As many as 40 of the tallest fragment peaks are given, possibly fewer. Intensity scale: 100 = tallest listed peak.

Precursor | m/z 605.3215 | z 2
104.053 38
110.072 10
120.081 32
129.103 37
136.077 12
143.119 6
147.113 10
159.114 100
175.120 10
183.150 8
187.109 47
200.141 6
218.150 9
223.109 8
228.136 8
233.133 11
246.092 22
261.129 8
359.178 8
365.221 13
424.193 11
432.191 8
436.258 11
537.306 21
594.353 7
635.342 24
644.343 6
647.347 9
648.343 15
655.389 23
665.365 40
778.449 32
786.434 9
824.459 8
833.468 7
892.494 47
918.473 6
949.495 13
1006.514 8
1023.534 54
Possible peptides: {"SVMNIQTAFAK": "near certain"}
Modifications: none
Formula: C53H88N14O16S
Theoretical neutral mass: 1208.6223 Da
Share of listed intensity explained: 74%
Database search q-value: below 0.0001
Taxon: Acididesulfobacillus acetoxydans
Measured neutral mass: 1208.628 Da
Residues whose order the peaks leave open: S1-V2
Peak assignments: 104.053: immonium M | 120.081: immonium F | 129.103: y1-H2O | 147.113: y1 | 159.114: a2 | 187.109: b2 | 200.141: y2-H2O | 218.150: y2 | 228.136: NI internal | 246.092: MN internal | 359.178: MNI internal | 365.221: y3 | 432.191: b4 | 436.258: y4 | 537.306: y5 | 648.343: y6-NH3 | 665.365: y6 | 778.449: y7 | 892.494: y8 | 1006.514: y9-NH3 | 1023.534: y9

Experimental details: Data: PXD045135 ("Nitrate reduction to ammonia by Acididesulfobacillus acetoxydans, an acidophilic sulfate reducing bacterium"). The sample analysed here came from Acididesulfobacillus acetoxydans. The sample: strain: DSM 29876; material: cells; medium: anoxic basal medium with glycerol and yeast extract; time: mid-exponential phase; treatment: nitrate as electron acceptor (20 mM nitrate). Protease used: trypsin. Fragmentation was carried out by HCD, with Orbitrap Exploris 480 as the instrument.